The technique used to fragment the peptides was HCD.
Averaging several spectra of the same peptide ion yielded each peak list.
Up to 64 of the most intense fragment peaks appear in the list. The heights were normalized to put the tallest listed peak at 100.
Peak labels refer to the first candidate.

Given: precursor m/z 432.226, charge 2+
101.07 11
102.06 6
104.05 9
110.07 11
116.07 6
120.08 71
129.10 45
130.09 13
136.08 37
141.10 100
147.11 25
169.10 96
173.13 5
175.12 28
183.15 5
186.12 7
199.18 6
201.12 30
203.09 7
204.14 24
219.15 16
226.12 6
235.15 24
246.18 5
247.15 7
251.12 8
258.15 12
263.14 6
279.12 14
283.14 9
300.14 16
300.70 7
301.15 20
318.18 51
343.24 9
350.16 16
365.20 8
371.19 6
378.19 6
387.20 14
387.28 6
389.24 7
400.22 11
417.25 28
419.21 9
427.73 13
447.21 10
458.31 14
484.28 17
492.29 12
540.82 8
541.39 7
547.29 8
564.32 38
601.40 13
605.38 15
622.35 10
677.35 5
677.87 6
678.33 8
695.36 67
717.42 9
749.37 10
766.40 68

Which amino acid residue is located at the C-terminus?
The residue is lysine (K).

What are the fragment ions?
{"imm. M": 104.05, "imm. F": 120.08, "y1-H2O": 129.10, "y1-NH3": 130.09, "a2": 141.10, "y1": 147.11, "b2": 169.10, "y2-H2O": 186.12, "AM internal": 203.09, "y2": 204.14, "FV-CO internal": 219.15, "FV internal": 247.15, "MF-CO internal": 251.12, "MF internal": 279.12, "b3": 300.14, "y3-NH3": 301.15, "y3": 318.18, "AMF internal": 350.16, "MFV internal": 378.19, "y4-NH3": 400.22, "y4": 417.25, "a4": 419.21, "b4": 447.21, "y5-NH3": 547.29, "y5": 564.32, "y6-NH3": 678.33, "y6": 695.36, "y7-NH3": 749.37, "y7": 766.40}

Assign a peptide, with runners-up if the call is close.
#1 PAMFVNGK [99%]

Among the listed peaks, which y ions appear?
y1, y2, y3, y4, y5, y6 and y7.